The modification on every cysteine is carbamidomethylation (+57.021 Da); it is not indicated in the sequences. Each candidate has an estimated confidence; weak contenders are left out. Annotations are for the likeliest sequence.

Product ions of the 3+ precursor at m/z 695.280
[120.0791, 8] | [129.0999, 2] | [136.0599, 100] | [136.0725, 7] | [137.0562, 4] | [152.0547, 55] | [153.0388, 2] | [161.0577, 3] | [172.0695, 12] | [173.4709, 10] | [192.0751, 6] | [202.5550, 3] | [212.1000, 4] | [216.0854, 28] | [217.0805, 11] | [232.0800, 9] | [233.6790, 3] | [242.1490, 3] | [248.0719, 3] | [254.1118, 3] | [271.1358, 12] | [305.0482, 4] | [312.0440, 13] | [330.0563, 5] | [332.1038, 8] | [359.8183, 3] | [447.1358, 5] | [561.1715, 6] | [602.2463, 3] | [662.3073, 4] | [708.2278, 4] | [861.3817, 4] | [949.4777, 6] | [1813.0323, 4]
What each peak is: -
Assignment: not identified

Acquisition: The sample was obtained from Homo sapiens. Mass spectrometer used: Orbitrap Fusion.